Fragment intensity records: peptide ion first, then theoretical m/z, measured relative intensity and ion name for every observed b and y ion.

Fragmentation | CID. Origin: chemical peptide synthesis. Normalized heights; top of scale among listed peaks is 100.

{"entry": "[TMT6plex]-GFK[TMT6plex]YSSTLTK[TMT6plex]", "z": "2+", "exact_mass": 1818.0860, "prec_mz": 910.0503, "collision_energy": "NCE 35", "x": [287.192, 376.276, 433.263, 434.260, 477.323, 521.310, 564.826, 590.407, 615.350, 671.892, 691.455, 693.424, 722.416, 766.958, 778.487, 791.518, 865.519, 954.581, 1028.583, 1041.613, 1128.645, 1229.693, 1342.777, 1385.840, 1443.825, 1532.909], "y": [5, 57, 3, 9, 66, 1, 3, 33, 28, 19, 29, 28, 34, 42, 44, 89, 100, 57, 81, 33, 20, 38, 52, 23, 42, 10], "ion": ["b1", "y1", "y6++", "b2", "y2", "b5++", "b6++", "y3", "b7++", "b8++", "y4", "y8++", "b9++", "y9++", "y5", "b3", "y6", "b4", "y7", "b5", "b6", "b7", "b8", "y8", "b9", "y9"]}

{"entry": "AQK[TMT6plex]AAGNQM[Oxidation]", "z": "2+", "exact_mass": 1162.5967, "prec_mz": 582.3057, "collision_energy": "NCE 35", "x": [166.053, 200.103, 294.112, 314.703, 378.732, 408.155, 435.753, 465.176, 482.758, 499.783, 536.213, 546.787, 557.361, 607.250, 628.398, 699.435, 756.457, 870.500, 964.508, 998.558], "y": [4, 3, 22, 1, 2, 16, 12, 47, 58, 100, 55, 11, 51, 34, 62, 91, 24, 60, 17, 23], "ion": ["y1", "b2", "y2", "b4++", "b6++", "y3", "b7++", "y4", "y7++", "b8++", "y5", "y8++", "b3", "y6", "b4", "b5", "b6", "b7", "y7", "b8"]}

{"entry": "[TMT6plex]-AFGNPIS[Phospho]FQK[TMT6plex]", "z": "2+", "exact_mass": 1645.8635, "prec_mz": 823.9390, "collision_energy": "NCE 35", "x": [301.207, 376.276, 448.276, 466.246, 504.334, 505.297, 514.773, 571.794, 600.305, 619.340, 651.403, 673.839, 716.393, 829.477, 931.485, 1028.538, 1142.581, 1143.544, 1199.602, 1271.602, 1346.671], "y": [13, 64, 16, 4, 12, 18, 2, 3, 3, 100, 63, 2, 9, 16, 29, 26, 3, 2, 7, 11, 7], "ion": ["b1", "y1", "b2", "y5++", "y2", "b3", "y6++", "y7++", "y8++", "b4", "y3", "y9++", "b5", "b6", "y5", "y6", "y7", "b8", "y8", "b9", "y9"]}

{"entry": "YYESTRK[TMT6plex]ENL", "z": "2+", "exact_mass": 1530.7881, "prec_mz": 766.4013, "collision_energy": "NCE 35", "x": [327.134, 456.177, 538.817, 579.311, 603.338, 644.256, 684.870, 700.854, 732.445, 800.357, 989.594, 1076.626], "y": [4, 4, 50, 8, 16, 78, 8, 100, 20, 6, 2, 2], "ion": ["b2", "b3", "y7++", "b7++", "y8++", "b5", "y9++", "b9++", "y4", "b6", "y6", "y7"]}

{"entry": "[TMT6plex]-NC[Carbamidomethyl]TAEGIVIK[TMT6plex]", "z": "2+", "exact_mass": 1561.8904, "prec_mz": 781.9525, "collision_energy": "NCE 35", "x": [344.213, 376.276, 489.360, 504.244, 588.428, 605.291, 676.329, 701.512, 758.534, 805.371, 862.393, 887.576, 958.613, 975.477, 1059.661, 1074.545, 1187.629, 1219.692], "y": [33, 100, 42, 21, 38, 12, 25, 8, 58, 42, 46, 29, 17, 42, 12, 38, 46, 29], "ion": ["b1", "y1", "y2", "b2", "y3", "b3", "b4", "y4", "y5", "b5", "b6", "y6", "y7", "b7", "y8", "b8", "b9", "y9"]}

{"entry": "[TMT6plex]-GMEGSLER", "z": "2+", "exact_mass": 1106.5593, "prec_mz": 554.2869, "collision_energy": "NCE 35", "x": [175.119, 287.192, 304.162, 345.674, 417.246, 418.232, 504.278, 547.275, 561.299, 604.296, 690.342, 691.328, 804.412, 821.382, 933.455], "y": [32, 14, 3, 2, 4, 12, 4, 53, 39, 10, 13, 43, 49, 9, 100], "ion": ["y1", "b1", "y2", "y6++", "y3", "b2", "y4", "b3", "y5", "b4", "y6", "b5", "b6", "y7", "b7"]}

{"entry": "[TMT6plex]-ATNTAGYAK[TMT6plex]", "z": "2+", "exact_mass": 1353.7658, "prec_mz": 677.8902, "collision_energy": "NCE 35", "x": [301.207, 376.276, 402.255, 447.313, 477.266, 516.298, 527.790, 610.376, 617.346, 667.398, 688.383, 738.435, 745.404, 839.482, 908.468, 953.525, 979.505, 1054.573], "y": [34, 79, 18, 72, 10, 41, 8, 46, 72, 100, 38, 59, 36, 46, 61, 36, 51, 69], "ion": ["b1", "y1", "b2", "y2", "y7++", "b3", "y8++", "y3", "b4", "y4", "b5", "y5", "b6", "y6", "b7", "y7", "b8", "y8"]}

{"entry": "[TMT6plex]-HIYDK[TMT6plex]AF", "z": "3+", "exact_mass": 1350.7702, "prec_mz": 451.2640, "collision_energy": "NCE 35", "x": [166.086, 237.123, 240.660, 322.192, 367.229, 379.705, 436.739, 480.313, 493.281, 558.334, 593.853, 594.381, 709.408], "y": [13, 20, 7, 27, 60, 60, 47, 67, 7, 100, 47, 60, 53], "ion": ["y1", "y2", "b2++", "b3++", "b1", "b4++", "y5++", "b2", "y6++", "b5++", "b6++", "y3", "y4"]}

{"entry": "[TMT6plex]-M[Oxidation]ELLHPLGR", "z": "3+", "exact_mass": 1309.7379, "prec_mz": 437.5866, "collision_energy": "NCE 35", "x": [175.119, 221.642, 232.140, 290.172, 345.224, 346.714, 403.256, 442.277, 506.248, 540.310, 568.820, 579.336, 619.332, 732.416, 869.475], "y": [13, 27, 7, 47, 13, 7, 60, 93, 27, 7, 7, 27, 20, 100, 7], "ion": ["y1", "y4++", "y2", "y5++", "y3", "y6++", "y7++", "y4", "b2", "b7++", "b8++", "y5", "b3", "b4", "b5"]}

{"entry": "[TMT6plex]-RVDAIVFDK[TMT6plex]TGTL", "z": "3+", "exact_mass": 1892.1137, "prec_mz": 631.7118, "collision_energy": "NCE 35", "x": [193.639, 233.150, 300.687, 336.206, 386.271, 392.748, 442.282, 485.340, 505.790, 515.816, 555.324, 573.329, 600.367, 611.866, 671.404, 704.898, 748.477, 751.958, 784.488, 802.482, 830.993, 863.504, 881.517, 883.556, 1010.572, 1030.625, 1109.640, 1145.652, 1293.762], "y": [1, 2, 43, 9, 4, 14, 18, 6, 2, 16, 1, 100, 21, 1, 3, 1, 25, 28, 12, 8, 14, 13, 3, 10, 14, 1, 5, 4, 6], "ion": ["b1++", "y2", "b3++", "b4++", "b1", "b5++", "b6++", "b2", "y7++", "b7++", "y8++", "b8++", "b3", "y9++", "b4", "y11++", "y5", "b9++", "b5", "b10++", "b11++", "y6", "b12++", "b6", "y7", "b7", "y8", "b8", "y10"]}

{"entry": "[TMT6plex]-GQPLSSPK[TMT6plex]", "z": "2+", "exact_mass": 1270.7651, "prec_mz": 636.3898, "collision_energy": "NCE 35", "x": [287.192, 376.276, 415.250, 429.268, 473.328, 512.303, 560.361, 625.387, 647.393, 712.419, 760.477, 799.451, 857.529, 896.504, 985.588], "y": [20, 14, 72, 3, 53, 4, 17, 18, 19, 19, 6, 23, 100, 2, 3], "ion": ["b1", "y1", "b2", "y6++", "y2", "b3", "y3", "b4", "y4", "b5", "y5", "b6", "y6", "b7", "y7"]}

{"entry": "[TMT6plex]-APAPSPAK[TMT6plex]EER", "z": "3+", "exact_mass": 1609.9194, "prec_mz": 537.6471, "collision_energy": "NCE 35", "x": [175.119, 301.207, 304.162, 395.735, 398.260, 431.253, 433.204, 469.297, 479.780, 523.296, 571.822, 589.869, 607.341, 653.382, 654.390, 655.867, 718.911, 790.462, 958.552, 1142.637], "y": [11, 21, 36, 2, 2, 2, 2, 14, 10, 8, 9, 5, 2, 14, 100, 92, 43, 1, 1, 2], "ion": ["y1", "b1", "y2", "y4++", "b2", "y5++", "y3", "b3", "y6++", "y7++", "y8++", "b8++", "y9++", "b5", "b9++", "y10++", "b10++", "y4", "y6", "y8"]}

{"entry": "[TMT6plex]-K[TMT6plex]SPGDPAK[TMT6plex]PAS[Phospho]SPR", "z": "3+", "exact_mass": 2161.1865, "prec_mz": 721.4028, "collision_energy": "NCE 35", "x": [272.172, 337.734, 359.204, 472.284, 526.202, 561.797, 587.428, 597.239, 610.323, 667.837, 674.460, 694.292, 696.348, 734.958, 744.874, 788.390, 819.003, 828.534, 943.561, 946.018, 994.545, 1122.587, 1219.640], "y": [3, 1, 3, 66, 3, 100, 2, 2, 29, 4, 5, 12, 2, 21, 1, 1, 2, 1, 95, 13, 1, 4, 7], "ion": ["y2", "b2++", "y3", "b5++", "y4", "y8++", "b1", "y5", "y9++", "y10++", "b2", "y6", "y11++", "b8++", "y12++", "y13++", "b10++", "b4", "b5", "b12++", "b13++", "y8", "y9"]}

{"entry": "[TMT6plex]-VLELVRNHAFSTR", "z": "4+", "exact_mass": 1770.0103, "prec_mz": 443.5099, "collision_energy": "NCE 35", "x": [175.119, 255.637, 276.167, 291.156, 329.239, 330.174, 359.685, 363.199, 397.578, 400.891, 416.707, 421.257, 470.313, 481.600, 494.757, 499.291, 510.267, 527.335, 532.974, 544.291, 571.365, 581.304, 595.864, 600.833, 631.383, 665.355, 684.449, 721.897], "y": [2, 3, 2, 7, 6, 2, 2, 50, 74, 30, 2, 82, 14, 2, 4, 2, 85, 19, 2, 13, 18, 24, 100, 4, 15, 2, 2, 1], "ion": ["y1", "y4++", "y2", "y5++", "b1", "y8+++", "y6++", "y3", "b8+++", "y10+++", "y7++", "b9+++", "b6++", "y12+++", "y8++", "b11+++", "y4", "b7++", "b12+++", "y9++", "b3", "y5", "b8++", "y10++", "b9++", "y11++", "b4", "y12++"]}